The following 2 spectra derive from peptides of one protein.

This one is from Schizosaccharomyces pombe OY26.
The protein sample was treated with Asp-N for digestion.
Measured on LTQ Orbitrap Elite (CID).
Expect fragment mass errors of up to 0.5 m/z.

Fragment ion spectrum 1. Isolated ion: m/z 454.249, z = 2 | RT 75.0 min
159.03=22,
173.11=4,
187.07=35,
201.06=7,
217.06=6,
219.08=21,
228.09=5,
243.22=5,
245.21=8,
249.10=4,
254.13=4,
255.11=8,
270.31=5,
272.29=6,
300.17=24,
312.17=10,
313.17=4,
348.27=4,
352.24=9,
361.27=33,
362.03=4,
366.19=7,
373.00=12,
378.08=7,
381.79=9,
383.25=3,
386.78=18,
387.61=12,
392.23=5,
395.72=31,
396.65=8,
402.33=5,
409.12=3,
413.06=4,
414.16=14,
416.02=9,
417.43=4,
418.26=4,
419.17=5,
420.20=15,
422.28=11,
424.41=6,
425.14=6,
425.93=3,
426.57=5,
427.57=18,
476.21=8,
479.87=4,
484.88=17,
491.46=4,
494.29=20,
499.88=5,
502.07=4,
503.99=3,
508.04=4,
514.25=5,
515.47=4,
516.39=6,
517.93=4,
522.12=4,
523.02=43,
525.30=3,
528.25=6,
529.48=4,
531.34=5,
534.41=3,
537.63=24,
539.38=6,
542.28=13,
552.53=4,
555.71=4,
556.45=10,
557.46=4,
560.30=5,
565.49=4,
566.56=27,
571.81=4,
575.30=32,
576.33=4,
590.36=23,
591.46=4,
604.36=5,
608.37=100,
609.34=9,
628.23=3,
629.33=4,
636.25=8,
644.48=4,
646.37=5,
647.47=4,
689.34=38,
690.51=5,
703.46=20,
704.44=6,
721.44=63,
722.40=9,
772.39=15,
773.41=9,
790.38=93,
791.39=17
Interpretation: DALNKFTV
Probability: 99%
Other contenders: none
Annotation: 219.08 y(2) | 366.19 y(3) | 494.29 y(4) | 608.37 y(5) | 721.44 y(6) | 361.27 y(6)²⁺ | 187.07 b(2) | 300.17 b(3) | 414.16 b(4) | 542.28 b(5) | 689.34 b(6) | 790.38 b(7) | 395.72 b(7)²⁺ | 590.36 y(5)-H2O | 525.30 b(5)-NH3 | 772.39 b(7)-H2O | 159.03 a(2) | 591.46 y(5)-H2O isotope | 609.34 y(5) isotope | 690.51 b(6) isotope | 722.40 y(6) isotope | 791.39 b(7) isotope

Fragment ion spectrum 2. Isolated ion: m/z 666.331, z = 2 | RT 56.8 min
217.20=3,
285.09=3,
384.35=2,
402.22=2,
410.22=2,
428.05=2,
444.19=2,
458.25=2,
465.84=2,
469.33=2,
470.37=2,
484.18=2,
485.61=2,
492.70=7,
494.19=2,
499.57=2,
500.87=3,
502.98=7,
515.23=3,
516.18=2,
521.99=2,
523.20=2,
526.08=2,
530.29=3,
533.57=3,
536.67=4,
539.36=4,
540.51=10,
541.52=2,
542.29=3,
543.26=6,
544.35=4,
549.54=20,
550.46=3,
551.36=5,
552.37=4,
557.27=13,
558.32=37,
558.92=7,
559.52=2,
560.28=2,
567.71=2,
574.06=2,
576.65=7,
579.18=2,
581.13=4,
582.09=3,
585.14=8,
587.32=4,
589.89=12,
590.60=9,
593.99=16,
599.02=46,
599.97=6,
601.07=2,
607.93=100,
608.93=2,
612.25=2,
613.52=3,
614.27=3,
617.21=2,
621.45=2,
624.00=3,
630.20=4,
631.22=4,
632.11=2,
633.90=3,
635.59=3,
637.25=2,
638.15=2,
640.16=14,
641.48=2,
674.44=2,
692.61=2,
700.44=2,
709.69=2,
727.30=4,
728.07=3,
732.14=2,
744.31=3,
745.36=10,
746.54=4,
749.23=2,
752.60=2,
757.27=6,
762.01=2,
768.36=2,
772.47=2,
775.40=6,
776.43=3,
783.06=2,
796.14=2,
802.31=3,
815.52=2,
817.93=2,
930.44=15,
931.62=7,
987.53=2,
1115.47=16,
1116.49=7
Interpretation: DDGRITSGQGQVV
Probability: 99%
Other contenders: none
Annotation: 217.20 y(2) | 402.22 y(4) | 530.29 y(5) | 587.32 y(6) | 775.40 y(8) | 444.19 b(4) | 557.27 b(5) | 745.36 b(7) | 802.31 b(8) | 930.44 b(9) | 987.53 b(10) | 1115.47 b(11) | 558.32 b(11)²⁺ | 607.93 b(12)²⁺ | 640.16 b(6)-H2O | 727.30 b(7)-H2O | 599.02 b(12)-H2O²⁺ | 746.54 b(7) isotope | 776.43 y(8) isotope | 931.62 b(9) isotope | 1116.49 b(11) isotope

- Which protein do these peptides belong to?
  Heat shock protein 104 (hsp104, O94641).

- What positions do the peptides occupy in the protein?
  DALNKFTV (162-169), DDGRITSGQGQVV (711-723).

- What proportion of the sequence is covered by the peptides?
  They cover 21 of 905 residues (2%).